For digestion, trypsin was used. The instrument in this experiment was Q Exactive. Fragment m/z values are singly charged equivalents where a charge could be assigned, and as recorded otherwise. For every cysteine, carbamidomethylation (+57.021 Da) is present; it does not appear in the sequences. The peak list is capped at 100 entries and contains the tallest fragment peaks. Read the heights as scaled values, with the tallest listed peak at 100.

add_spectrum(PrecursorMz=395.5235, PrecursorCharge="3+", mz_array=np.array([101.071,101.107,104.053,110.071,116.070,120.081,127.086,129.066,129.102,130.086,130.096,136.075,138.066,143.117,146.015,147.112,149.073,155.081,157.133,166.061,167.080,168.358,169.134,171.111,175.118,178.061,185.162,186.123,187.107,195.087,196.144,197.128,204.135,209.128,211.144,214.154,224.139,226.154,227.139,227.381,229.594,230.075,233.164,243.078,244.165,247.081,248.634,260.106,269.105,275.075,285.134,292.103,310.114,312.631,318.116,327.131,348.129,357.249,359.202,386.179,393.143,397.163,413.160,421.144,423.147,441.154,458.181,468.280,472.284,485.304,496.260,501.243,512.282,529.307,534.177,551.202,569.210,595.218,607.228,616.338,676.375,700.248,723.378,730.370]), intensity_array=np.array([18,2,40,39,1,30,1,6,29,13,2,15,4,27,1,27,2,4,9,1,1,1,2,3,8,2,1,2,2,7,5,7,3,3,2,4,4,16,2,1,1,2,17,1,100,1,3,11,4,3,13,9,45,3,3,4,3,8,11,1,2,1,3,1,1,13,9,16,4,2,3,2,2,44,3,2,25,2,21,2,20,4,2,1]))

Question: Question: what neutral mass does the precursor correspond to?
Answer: Neutral mass = 3 × (m/z − 1.00728) = 1183.549 Da.

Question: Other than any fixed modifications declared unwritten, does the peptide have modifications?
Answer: No, nothing to report.

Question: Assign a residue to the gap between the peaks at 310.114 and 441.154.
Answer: A difference of 131.040 is observed; it matches methionine (M), residue mass 131.040.

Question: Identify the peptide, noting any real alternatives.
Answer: DGHMQMQIPK
ID confidence: very strong, 99%
Alternative assignments: none

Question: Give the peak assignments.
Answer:
m/z 244.165: y2
m/z 310.114: b3
m/z 104.053: M immonium
m/z 110.071: H immonium
m/z 129.102: y1-H2O
m/z 147.112: y1
m/z 569.210: b5
m/z 101.071: Q immonium
m/z 226.154: y2-H2O
m/z 468.280: y4-NH3
m/z 441.154: b4
m/z 130.086: y1-NH3
m/z 260.106: internal-MQ
m/z 292.103: b3-H2O
m/z 357.249: y3
m/z 195.087: internal-GH
m/z 269.105: internal-HM
m/z 700.248: b6
m/z 413.160: a4
m/z 551.202: b5-H2O
m/z 211.144: internal-IP
m/z 616.338: y5
m/z 485.304: y4
m/z 101.107: K immonium
m/z 227.139: y2-NH3
m/z 423.147: b4-H2O
m/z 397.163: internal-HMQ

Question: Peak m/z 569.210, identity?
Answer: The identity of the m/z 569.210 peak is b5: the first 5 residues (DGHMQ), charge 1+.

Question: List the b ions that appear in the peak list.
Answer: b3, b4, b5 and b6.

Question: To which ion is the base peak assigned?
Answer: The peak at m/z 244.165 is assigned to y2, which represents the last 2 residues (PK), charge 1+.